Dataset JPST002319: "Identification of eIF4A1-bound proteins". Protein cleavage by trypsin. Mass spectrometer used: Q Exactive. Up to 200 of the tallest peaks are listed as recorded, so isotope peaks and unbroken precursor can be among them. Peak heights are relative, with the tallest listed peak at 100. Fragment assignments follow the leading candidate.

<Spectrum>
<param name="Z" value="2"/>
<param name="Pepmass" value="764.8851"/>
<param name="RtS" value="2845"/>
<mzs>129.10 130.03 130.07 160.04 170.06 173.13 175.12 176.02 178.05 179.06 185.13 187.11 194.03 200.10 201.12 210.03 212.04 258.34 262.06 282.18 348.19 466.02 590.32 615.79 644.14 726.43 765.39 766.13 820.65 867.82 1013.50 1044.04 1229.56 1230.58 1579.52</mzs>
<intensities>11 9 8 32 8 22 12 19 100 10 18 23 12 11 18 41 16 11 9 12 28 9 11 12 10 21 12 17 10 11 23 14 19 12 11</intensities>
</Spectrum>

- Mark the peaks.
  185.13,y1 +R(+10)
348.19,y2 +Y
590.32,y4 +IE
726.43,y5 +K(+8)
1013.50,y8 +GDD
1229.56,y10 +SE
187.11,b2 +VS
282.18,b3-H2O
1230.58,y10 13C

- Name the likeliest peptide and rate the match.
    VSISEGDDK(+8)IEYR(+10): confident, 99%

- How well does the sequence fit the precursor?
  Error +1.4 ppm vs. calculated m/z 764.8841.

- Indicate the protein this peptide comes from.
  rRNA 2'-O-methyltransferase fibrillarin (FBL, P22087), residues 123 to 135.

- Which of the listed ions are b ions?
  b2.